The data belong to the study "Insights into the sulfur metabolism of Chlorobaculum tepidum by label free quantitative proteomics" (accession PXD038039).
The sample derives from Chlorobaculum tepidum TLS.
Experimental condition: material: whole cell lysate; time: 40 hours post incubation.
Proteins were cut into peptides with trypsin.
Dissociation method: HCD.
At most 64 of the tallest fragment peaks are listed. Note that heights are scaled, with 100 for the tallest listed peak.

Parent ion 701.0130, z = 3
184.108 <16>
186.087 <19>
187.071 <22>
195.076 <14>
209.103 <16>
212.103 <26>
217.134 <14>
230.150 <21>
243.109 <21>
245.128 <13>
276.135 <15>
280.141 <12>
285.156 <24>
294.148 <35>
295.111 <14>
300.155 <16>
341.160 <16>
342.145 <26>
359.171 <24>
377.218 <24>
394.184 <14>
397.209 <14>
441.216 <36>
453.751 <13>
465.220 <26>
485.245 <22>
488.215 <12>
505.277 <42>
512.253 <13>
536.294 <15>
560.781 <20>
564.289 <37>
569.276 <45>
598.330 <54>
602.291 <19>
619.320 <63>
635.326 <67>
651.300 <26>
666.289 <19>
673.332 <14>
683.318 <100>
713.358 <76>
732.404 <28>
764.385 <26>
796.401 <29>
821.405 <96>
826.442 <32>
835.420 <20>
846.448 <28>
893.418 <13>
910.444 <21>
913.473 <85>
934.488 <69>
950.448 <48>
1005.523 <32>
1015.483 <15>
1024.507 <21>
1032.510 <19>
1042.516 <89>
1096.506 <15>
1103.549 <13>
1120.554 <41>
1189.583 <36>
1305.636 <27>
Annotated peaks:
- y2, 294.148
- y3, 441.216
- y4, 512.253
- y5, 569.276
- y6, 683.318
- y7, 796.401
- y8, 910.444
- y10, 1096.506
- b3, 285.156
- b6, 564.289
- b7, 635.326
- b8, 821.405
- b9, 934.488
- b10, 1005.523
- b11, 1120.554
- b11^2, 560.781
- b13, 1305.636
- y2-CH4SO, 230.150
- y2-H2O, 276.135
- y3-CH4SO, 377.218
- y5-CH4SO, 505.277
- y6-CH4SO, 619.320
- y6-NH3, 666.289
- y7-CH4SO, 732.404
- y8-CH4SO, 846.448
- y8-NH3, 893.418
- y10-CH4SO, 1032.510
- y11-CH4SO, 1103.549
- a6, 536.294
- int NGA, 243.109
- int AAH, 280.141
- int LAD, 300.155
- int NAAH, 394.184
Suggested sequence: AVNAAHAWLADANLNGAFM[Oxidation]K (secure)
Elemental formula: C93H141N27O27S; Error: -1.9 ppm; Organism: Chlorobaculum tepidum; Precursor neutral mass: 2100.017 Da